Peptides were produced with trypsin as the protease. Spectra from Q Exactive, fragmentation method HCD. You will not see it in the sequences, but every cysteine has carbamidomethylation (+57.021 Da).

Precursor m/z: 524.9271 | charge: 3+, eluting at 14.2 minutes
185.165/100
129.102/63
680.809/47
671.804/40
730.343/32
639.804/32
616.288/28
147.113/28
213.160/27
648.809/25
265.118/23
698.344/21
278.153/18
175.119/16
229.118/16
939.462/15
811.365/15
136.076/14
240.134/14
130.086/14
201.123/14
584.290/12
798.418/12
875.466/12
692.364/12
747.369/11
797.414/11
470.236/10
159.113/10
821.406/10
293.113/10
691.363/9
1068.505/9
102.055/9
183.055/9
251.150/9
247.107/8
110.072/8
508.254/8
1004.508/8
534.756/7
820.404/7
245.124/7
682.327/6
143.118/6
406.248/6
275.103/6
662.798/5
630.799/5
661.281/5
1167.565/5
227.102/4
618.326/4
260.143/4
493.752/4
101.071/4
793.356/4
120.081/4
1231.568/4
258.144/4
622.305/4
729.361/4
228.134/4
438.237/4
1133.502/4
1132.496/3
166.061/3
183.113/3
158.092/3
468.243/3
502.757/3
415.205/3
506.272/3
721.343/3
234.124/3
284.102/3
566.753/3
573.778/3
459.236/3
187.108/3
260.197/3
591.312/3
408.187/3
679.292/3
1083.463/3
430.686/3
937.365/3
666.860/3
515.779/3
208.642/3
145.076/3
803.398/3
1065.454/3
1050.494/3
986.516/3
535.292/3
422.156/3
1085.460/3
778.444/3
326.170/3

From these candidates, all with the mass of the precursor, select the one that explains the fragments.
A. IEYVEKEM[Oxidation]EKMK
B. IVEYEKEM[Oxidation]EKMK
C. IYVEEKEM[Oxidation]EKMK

B, sequence IVEYEKEM[Oxidation]EKMK.

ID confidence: 99%
Interpreted peaks: 185.165 = a2, 129.102 = y1-H2O, 680.809 = y10(2+), 671.804 = y10-H2O(2+), 730.343 = y11(2+), 639.804 = b10-NH3(2+), 616.288 = y9(2+), 147.113 = y1, 213.160 = b2, 648.809 = y10-CH4SO(2+), 265.118 = int(EY-CO), 698.344 = y11-CH4SO(2+), 278.153 = y2, 229.118 = int(VE), 939.462 = y7, 811.365 = y6, 136.076 = Y immonium, 240.134 = int(EK-H2O), 130.086 = y1-NH3, 201.123 = int(VE-CO), 584.290 = y9-CH4SO(2+), 875.466 = y7-CH4SO, 747.369 = y6-CH4SO, 470.236 = y7(2+), 293.113 = int(EY), 1068.505 = y8, 102.055 = E immonium, 1004.508 = y8-CH4SO, 534.756 = y8(2+), 682.327 = y5, 406.248 = y3, 275.103 = int(EY-H2O), 1167.565 = y9-CH4SO, 618.326 = y5-CH4SO, 260.143 = y2-H2O, 793.356 = y6-H2O, 1231.568 = y9, 258.144 = int(EK), 438.237 = y7-CH4SO(2+), 502.757 = y8-CH4SO(2+), 721.343 = y11-H2O(2+), 1050.494 = y8-H2O, 535.292 = y4, 422.156 = int(EYE)